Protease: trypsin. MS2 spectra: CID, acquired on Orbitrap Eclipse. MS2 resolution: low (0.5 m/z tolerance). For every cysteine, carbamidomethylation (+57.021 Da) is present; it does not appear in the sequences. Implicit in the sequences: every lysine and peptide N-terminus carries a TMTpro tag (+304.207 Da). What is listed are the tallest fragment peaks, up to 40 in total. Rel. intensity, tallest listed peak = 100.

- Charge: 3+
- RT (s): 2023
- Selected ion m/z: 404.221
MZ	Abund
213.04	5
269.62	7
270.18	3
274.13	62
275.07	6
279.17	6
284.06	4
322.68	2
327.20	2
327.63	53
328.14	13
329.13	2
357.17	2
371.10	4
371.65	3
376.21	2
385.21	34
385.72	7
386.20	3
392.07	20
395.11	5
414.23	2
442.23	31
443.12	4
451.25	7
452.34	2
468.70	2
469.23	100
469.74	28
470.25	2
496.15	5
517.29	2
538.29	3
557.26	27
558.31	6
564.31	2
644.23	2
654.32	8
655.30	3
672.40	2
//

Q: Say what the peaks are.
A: y(2) at 274.13, y(5)++ at 279.17, b(3)++ or y(6)-H2O++ at 327.63, y(3)-H2O at 371.10, y(7)++ at 385.21, a(1) at 414.23, b(1) at 442.23, b(1) M+1 at 443.12, b(6)++ at 469.23, y(5) at 557.26, y(5) M+1 at 558.31, b(3) at 654.32

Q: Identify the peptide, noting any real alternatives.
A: HPDPADVR (near certain)

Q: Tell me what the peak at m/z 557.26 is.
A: The ion y(5) gives the peak at m/z 557.26; it corresponds to the last 5 residues (PADVR), charge 1+.

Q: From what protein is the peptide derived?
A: N-acetylglucosamine-6-phosphate deacetylase (KY5_3681, A0A291QAH9), residues 142 to 149.